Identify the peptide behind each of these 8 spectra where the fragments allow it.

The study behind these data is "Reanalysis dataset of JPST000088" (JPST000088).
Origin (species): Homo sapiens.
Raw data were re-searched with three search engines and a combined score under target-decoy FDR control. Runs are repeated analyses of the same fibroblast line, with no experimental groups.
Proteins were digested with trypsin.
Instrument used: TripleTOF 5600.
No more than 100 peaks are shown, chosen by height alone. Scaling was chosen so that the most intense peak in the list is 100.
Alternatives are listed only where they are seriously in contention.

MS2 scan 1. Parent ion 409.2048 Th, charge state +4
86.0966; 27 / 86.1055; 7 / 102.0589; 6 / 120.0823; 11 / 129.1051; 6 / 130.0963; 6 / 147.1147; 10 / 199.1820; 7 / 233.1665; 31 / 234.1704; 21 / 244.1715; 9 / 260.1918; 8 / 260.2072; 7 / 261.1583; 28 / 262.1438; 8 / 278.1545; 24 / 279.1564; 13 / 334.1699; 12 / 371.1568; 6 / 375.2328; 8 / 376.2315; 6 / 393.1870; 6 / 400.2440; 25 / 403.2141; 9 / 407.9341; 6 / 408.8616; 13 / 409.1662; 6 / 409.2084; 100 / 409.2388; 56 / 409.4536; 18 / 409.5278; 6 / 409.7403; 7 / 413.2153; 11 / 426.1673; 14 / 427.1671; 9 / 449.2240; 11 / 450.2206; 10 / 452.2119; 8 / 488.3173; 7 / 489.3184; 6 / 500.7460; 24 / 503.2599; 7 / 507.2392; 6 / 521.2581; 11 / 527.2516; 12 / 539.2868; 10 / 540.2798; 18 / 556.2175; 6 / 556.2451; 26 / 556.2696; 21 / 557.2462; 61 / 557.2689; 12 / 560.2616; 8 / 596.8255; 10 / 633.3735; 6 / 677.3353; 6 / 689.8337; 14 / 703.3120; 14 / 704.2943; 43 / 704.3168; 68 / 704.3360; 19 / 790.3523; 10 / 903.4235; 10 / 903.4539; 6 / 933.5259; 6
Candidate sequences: no confident match

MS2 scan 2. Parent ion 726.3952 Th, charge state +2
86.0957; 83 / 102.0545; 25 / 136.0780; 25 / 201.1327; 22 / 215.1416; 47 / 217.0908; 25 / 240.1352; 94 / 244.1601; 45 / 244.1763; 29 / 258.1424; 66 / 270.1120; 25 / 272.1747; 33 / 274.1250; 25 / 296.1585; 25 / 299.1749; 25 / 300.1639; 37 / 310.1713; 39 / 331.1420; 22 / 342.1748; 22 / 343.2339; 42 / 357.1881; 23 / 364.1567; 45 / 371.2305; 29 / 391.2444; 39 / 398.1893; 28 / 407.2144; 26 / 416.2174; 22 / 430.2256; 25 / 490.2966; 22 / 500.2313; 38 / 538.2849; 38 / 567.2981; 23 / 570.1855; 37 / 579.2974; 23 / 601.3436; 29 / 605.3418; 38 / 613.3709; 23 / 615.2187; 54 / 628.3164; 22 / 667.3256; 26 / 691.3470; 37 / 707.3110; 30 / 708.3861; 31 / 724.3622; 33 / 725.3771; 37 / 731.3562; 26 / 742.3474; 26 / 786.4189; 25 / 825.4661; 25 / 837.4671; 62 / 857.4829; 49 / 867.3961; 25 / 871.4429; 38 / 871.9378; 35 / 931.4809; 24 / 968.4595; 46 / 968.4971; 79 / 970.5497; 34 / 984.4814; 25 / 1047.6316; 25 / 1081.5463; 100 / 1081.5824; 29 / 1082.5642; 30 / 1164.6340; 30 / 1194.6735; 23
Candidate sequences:
1) EKLPC[Carbamidomethyl]TSGLPPPR 0.50
2) GSLIITFDVDFPK 0.15
More than one peptide fits the precursor and some of the fragments.
What each peak is (first sequence): y10 1081.5463, b2-H2O 240.1352, Imm-L/I 86.0957, b9-H2O 968.4971, b2 258.1424, a3 343.2339, y2 272.1747, b3 371.2305, a1 102.0545, y9 984.4814, b5 628.3164

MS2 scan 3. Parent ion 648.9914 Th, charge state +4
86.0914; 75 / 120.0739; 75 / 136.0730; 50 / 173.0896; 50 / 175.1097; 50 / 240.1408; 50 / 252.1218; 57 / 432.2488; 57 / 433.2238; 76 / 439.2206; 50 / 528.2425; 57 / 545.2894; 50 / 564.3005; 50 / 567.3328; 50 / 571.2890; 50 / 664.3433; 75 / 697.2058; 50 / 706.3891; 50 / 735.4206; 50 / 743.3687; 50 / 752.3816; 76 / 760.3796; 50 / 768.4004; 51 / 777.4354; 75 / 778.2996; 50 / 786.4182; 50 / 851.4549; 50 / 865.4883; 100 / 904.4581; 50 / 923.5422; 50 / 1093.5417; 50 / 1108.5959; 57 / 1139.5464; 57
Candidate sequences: unidentified

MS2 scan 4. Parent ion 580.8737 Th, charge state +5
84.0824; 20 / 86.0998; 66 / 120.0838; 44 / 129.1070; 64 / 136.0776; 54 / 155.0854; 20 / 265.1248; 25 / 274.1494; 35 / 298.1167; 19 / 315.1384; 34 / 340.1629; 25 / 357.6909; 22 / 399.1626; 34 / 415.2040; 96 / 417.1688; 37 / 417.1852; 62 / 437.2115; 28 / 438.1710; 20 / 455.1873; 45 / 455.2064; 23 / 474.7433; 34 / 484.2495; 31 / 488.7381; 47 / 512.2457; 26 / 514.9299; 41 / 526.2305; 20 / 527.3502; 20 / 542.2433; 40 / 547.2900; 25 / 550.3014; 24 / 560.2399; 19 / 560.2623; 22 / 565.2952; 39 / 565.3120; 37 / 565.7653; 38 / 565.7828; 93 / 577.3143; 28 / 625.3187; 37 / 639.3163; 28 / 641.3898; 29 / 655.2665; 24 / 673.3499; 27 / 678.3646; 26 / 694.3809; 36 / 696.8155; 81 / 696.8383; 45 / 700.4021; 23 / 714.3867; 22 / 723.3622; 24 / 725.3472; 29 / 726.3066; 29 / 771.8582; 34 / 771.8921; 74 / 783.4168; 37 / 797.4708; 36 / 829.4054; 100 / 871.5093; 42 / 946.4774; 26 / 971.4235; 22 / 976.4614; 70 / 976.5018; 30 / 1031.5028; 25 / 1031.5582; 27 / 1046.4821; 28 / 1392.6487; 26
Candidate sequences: no confident match

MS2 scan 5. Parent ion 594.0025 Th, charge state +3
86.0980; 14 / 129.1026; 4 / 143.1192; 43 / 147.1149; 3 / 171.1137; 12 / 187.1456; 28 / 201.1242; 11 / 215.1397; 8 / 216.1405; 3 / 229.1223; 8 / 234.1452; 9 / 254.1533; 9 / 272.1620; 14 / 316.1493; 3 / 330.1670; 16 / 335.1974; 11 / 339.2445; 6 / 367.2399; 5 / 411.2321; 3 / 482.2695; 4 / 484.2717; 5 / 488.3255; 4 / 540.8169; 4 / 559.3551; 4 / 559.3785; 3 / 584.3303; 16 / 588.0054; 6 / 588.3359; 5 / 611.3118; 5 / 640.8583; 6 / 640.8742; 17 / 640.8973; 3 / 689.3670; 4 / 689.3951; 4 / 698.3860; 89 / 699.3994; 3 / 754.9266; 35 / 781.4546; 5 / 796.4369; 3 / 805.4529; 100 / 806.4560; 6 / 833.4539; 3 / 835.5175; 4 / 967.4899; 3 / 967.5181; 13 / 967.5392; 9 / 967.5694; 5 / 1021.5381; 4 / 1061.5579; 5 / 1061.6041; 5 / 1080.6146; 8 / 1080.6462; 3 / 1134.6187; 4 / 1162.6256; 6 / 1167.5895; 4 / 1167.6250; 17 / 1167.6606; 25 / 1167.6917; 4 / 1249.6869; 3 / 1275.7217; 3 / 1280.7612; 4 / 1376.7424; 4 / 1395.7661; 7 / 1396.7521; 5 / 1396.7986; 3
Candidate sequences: not identified

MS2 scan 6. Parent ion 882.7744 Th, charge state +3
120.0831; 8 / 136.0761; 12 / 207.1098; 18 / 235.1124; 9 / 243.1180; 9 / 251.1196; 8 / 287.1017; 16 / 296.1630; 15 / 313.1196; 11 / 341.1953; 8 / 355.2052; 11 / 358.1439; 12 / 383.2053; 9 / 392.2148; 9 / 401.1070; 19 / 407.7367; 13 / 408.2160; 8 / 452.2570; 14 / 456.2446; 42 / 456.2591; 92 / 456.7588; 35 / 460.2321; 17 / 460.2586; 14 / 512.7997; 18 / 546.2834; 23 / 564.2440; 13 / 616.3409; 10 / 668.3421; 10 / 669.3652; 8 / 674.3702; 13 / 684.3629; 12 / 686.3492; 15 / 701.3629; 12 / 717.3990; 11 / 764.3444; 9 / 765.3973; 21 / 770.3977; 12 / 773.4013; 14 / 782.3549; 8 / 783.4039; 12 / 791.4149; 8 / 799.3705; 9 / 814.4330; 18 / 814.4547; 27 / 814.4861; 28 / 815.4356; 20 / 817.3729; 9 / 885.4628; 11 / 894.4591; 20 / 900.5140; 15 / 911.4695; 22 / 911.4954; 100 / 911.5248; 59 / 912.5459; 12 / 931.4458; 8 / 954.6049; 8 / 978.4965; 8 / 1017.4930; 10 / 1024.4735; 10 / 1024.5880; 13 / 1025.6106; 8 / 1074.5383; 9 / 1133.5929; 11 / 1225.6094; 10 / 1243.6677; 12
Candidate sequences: no peptide assigned

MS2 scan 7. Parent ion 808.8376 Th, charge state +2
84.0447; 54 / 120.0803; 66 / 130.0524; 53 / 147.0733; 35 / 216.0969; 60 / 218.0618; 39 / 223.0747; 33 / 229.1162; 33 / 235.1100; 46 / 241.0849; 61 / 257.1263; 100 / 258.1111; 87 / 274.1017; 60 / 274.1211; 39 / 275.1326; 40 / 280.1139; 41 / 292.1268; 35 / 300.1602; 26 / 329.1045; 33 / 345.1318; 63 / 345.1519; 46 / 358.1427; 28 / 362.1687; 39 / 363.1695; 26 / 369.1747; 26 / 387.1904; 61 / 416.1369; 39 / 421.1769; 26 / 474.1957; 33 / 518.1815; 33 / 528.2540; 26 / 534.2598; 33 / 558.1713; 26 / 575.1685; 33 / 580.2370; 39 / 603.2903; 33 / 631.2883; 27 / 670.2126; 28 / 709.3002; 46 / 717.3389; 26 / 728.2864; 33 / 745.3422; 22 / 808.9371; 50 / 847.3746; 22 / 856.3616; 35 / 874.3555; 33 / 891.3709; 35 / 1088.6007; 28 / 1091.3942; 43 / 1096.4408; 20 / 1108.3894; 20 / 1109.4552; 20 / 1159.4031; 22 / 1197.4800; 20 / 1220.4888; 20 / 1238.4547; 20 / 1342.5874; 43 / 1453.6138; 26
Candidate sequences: no confident match

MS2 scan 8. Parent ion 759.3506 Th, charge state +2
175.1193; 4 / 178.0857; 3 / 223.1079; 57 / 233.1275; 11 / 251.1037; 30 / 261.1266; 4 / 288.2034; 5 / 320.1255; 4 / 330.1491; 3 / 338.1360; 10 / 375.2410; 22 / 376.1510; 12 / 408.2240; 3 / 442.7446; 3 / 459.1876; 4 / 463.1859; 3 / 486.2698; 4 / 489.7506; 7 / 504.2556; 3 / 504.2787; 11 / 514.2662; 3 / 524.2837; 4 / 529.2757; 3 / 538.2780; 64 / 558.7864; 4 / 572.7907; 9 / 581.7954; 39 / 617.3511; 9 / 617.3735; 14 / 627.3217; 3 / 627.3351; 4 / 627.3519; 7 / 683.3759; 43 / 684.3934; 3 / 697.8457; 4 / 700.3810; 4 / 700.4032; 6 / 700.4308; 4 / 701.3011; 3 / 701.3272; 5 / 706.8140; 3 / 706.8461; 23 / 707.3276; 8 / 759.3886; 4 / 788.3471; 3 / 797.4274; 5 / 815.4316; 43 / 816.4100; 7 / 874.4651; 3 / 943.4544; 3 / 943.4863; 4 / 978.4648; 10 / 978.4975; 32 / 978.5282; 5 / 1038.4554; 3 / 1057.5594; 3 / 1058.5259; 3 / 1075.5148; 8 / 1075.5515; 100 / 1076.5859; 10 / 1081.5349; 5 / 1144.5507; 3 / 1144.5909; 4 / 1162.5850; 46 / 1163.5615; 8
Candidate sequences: unassigned